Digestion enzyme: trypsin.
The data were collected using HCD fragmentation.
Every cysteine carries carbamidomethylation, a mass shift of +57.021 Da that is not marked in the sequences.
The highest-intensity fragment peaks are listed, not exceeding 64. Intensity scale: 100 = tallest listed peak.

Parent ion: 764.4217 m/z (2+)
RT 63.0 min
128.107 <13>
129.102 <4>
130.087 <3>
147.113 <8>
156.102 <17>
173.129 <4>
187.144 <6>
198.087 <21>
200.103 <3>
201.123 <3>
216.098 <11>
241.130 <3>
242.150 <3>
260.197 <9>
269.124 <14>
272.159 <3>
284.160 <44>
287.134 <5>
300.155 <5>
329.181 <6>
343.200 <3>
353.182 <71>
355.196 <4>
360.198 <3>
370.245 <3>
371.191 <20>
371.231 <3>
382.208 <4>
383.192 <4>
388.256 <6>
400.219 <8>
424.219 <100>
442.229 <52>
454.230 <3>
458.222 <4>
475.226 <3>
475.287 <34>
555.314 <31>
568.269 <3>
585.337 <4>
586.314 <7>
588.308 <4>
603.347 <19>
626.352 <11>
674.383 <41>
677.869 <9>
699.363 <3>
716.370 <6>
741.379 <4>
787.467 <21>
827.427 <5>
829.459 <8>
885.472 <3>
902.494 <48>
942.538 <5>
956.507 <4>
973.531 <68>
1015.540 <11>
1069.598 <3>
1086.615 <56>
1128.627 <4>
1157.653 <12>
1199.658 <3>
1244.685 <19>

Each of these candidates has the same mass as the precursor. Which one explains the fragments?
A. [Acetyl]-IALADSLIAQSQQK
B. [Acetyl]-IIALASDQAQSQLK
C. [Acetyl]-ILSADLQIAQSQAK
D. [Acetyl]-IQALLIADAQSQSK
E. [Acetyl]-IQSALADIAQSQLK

Best fit: E
Matched b and y fragment ions: 2 for A, 7 for B, 2 for C, 5 for D and 19 for E.

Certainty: confident, 99%
Assignments:
a1: 128.11
y1-H2O: 129.10
y1-NH3: 130.09
y1: 147.11
b1: 156.10
int. QS-H2O: 198.09
int. AQ: 200.10
int. QS: 216.10
int. QL: 242.15
y2: 260.20
int. QSA-H2O: 269.12
int. SAL: 272.16
b2: 284.16
int. QSA: 287.13
int. LAD: 300.16
int. SQL: 329.18
a3: 343.20
b3-H2O: 353.18
y3-H2O: 370.25
b3: 371.19
y3-NH3: 371.23
y3: 388.26
int. QSAL: 400.22
b4-H2O: 424.22
b4: 442.23
y4: 475.29
b5: 555.31
y5-H2O: 585.34
y5-NH3: 586.31
y5: 603.35
b6: 626.35
y6: 674.38
y13-H2O(2+): 677.87
b7: 741.38
y7: 787.47
y8-NH3: 885.47
y8: 902.49
y9-NH3: 956.51
y9: 973.53
y10-NH3: 1069.60
y10: 1086.62
y11: 1157.65
y12: 1244.69